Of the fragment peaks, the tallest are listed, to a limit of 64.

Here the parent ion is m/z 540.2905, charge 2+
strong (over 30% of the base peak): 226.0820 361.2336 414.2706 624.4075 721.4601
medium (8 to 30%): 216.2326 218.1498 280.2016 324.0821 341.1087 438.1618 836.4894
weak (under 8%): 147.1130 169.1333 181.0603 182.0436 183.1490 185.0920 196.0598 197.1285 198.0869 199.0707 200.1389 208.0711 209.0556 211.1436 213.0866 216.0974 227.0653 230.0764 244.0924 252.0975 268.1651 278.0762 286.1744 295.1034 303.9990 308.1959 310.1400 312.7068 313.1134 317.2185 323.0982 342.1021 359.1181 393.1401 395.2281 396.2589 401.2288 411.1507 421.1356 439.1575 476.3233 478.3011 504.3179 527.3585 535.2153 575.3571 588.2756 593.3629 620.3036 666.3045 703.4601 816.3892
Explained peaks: 147.1130 = y1 | 218.1498 = y2 | 317.2185 = y3 | 414.2706 = y4 | 527.3585 = y5 | 624.4075 = y6 | 312.7068 = y6²⁺ | 721.4601 = y7 | 361.2336 = y7²⁺ | 836.4894 = y8 | 244.0924 = b2 | 359.1181 = b3 | 666.3045 = b6 | 200.1389 = y2-H2O | 396.2589 = y4-H2O | 226.0820 = b2-H2O | 227.0653 = b2-NH3 | 341.1087 = b3-H2O | 438.1618 = b4-H2O | 535.2153 = b5-H2O | 216.0974 = a2 | 169.1333 = int. PV-CO | 183.1490 = int. PI-CO | 185.0920 = int. DP-CO | 197.1285 = int. PV | 211.1436 = int. PI | 213.0866 = int. DP | 230.0764 = int. ND | 268.1651 = int. PVA | 308.1959 = int. PPI | 310.1400 = int. DPP | 478.3011 = int. PIPVA | 504.3179 = int. PPIPV | 575.3571 = int. PPIPVA
First choice: ENDPPIPVAK
Estimated confidence: 99%
Modified residues: none | Precursor error: +0.5 ppm | Explained intensity: 80% | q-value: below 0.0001 | Source protein: Protein disulfide-isomerase A4 (PDIA4, Q29RV1) | Protein positions: 109-118 | Protein's organism: Bos taurus | Residues the ladder does not order: E1-N2

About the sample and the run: The biological source of the sample is Bos taurus. Holstein bull calves were fed a high or moderate plane of nutrition for the first 12 weeks of life. Testes parenchyma proteomes were compared to see how early life nutrition affects testicular development. Conditions of this sample: material: testes parenchyma. Digestion enzyme: trypsin. These are HCD spectra acquired on Q Exactive.